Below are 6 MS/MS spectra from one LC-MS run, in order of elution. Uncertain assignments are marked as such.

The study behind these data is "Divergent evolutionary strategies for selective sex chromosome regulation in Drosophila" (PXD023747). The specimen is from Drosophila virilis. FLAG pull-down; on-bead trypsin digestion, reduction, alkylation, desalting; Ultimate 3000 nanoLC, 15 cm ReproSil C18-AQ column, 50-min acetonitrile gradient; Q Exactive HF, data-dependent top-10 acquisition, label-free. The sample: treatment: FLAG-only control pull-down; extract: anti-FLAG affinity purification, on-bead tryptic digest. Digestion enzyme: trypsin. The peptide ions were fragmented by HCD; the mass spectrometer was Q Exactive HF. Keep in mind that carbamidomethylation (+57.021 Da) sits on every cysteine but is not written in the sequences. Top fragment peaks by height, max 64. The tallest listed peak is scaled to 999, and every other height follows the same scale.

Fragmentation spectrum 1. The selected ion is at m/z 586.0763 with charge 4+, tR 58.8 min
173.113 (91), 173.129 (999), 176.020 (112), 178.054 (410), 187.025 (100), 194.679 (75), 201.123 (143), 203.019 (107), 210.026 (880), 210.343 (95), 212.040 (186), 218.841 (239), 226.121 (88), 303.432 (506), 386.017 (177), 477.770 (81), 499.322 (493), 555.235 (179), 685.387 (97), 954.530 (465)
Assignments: 499.322 = y5, 685.387 = y7, 954.530 = y10, 477.770 = y10++, 201.123 = b2, 173.129 = a2
Proposed peptides:
#1 SLSVDNKTALDKLPTAADPLAAK via the M+2 peak [0.55]
#2 SLSVDN[+0.9840]KTALDKLPTAADPLAAK via the M+1 peak [0.05]

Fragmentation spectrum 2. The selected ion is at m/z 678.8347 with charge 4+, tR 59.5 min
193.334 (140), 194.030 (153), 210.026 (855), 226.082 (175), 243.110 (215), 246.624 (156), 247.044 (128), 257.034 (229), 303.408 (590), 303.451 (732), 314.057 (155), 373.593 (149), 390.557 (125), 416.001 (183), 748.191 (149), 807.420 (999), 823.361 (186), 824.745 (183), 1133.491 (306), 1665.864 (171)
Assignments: 823.361 = y8, 1133.491 = y10, 243.110 = b2, 226.082 = b2-NH3
Proposed peptides:
#1 NQPIDPSRINDSLKFYGENSAMSK via the M+1 peak [0.60]

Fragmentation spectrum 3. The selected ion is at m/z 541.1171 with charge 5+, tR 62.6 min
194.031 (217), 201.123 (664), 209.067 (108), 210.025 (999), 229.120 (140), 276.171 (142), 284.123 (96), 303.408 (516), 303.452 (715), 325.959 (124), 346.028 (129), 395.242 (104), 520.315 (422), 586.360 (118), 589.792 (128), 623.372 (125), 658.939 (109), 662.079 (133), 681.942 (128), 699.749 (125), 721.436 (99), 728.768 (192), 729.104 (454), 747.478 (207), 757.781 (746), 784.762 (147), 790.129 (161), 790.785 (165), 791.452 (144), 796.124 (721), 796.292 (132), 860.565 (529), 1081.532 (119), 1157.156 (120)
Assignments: 520.315 = y4, 747.478 = y6, 860.565 = y7, 728.768 = y18+++, 757.781 = y19+++, 796.124 = y20+++, 201.123 = b2, 1081.532 = b10, 229.120 = internal LD, 276.171 = internal FK, 729.104 = y18+++ M+1
Proposed peptides:
#1 LSLDSSNVQHEKLIFKLVKPYIK via the M+2 peak [0.90]
Monoisotopic mass: 2698.5422 Da; Matched intensity: 47%; Protein: Exosome complex exonuclease RRP44 (Dvir\GJ23805, B4LXN5); Position in protein: 927-949; Taxon: Drosophila virilis

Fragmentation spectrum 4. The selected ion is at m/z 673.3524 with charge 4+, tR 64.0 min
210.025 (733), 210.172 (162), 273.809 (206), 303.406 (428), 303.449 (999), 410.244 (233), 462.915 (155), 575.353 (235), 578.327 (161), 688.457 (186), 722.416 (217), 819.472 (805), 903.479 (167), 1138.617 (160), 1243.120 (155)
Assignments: 575.353 = y5, 722.416 = y6, 819.472 = y7, 410.244 = y7++, 1138.617 = y10
Proposed peptides:
#1 MPNLDSVQVGGTHSKYGVPFSSILR via the M+1 peak [0.60]

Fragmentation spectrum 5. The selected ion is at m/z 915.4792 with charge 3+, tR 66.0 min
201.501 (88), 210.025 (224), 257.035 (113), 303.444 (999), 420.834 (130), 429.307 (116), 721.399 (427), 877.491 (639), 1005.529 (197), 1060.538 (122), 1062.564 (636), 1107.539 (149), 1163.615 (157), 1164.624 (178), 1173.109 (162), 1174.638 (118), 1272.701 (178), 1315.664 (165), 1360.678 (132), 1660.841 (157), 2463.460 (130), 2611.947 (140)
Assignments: 721.399 = y6, 877.491 = y8, 1005.529 = y9, 1062.564 = y10, 1163.615 = y11, 1060.538 = b9, 1272.701 = b11, 1107.539 = y20-NH3++, 1164.624 = y11 M+1
Proposed peptides:
#1 IGEVLDNRYLVSGYTGQGVFSNVVR via the M+2 peak [0.85]
#2 IGEVLDN[+0.9840]RYLVSGYTGQGVFSNVVR via the M+1 peak [0.05]
Monoisotopic mass: 2741.4137 Da; Matched intensity: 50%; Protein: Serine/threonine-protein kinase PRP4 homolog (Dvir\GJ12690, B4LHD5); Position in protein: 606-630; Taxon: Drosophila virilis

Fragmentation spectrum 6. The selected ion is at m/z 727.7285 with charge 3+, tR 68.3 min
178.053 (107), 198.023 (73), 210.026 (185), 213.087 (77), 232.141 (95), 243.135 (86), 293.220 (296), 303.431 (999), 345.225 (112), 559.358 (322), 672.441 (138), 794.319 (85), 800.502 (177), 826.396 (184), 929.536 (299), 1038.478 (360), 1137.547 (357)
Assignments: 232.141 = y2, 345.225 = y3, 559.358 = y5, 672.441 = y6, 800.502 = y7, 929.536 = y8, 826.396 = b7, 1038.478 = b9, 1137.547 = b10, 213.087 = internal PD, 243.135 = internal LE
Proposed peptides:
#1 KPDQLEDPDVLEQLTLLGR via the M+2 peak [0.99]
Monoisotopic mass: 2178.1532 Da; Matched intensity: 56%; Protein: [histone H3]-lysine(36) N-trimethyltransferase (Dvir\GJ13235, B4LGJ8); Position in protein: 1301-1319; Taxon: Drosophila virilis